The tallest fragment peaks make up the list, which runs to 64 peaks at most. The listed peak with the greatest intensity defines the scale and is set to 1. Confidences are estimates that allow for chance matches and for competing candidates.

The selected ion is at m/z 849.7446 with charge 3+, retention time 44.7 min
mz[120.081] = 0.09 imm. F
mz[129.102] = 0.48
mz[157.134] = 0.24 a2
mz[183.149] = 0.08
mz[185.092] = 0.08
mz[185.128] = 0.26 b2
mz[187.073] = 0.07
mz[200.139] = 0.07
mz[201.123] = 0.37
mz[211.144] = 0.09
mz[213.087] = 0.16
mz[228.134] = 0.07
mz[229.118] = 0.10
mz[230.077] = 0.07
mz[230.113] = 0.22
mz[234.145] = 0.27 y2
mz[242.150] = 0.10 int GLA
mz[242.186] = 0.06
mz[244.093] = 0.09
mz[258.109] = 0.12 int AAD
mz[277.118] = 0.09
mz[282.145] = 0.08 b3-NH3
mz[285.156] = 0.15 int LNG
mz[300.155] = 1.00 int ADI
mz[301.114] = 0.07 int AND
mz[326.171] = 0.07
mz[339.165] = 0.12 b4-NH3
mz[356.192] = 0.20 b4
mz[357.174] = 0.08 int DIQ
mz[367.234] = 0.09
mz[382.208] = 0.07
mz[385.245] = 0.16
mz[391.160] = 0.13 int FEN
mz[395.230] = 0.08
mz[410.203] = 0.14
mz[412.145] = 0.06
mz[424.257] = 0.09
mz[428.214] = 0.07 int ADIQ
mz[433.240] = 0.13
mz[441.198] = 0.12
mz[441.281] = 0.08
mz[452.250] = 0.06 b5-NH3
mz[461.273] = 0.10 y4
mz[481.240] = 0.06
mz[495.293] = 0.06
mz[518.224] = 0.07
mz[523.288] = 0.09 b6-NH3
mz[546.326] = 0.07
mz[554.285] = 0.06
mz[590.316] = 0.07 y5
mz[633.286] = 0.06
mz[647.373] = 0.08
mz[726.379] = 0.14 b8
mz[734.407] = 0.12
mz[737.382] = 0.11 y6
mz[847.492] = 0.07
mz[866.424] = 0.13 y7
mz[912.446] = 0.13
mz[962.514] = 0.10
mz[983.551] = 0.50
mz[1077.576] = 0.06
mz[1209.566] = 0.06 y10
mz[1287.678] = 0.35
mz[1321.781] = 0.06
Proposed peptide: ALNGLAADIQANDADDIEFENIKS (confidence 0.90)
Chemical formula: C108H171N29O42
Error: -0.7 ppm
Share of listed intensity explained: 43%
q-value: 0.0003
From protein: Cofilin (AA0117_g4037, A0A177DJS2)
Termini: one end was not made by the enzyme
Order not fixed by the main ion series: A1-L2, N3-G4, L5-D8, I9-A14, D15-I17, N21-I22, K23-S24

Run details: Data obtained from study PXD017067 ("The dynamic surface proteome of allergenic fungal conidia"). Experimental condition: organism: Alternaria alternata; material: resting conidia. Proteolysis: trypsin. Tandem mass spectra were obtained on Q Exactive.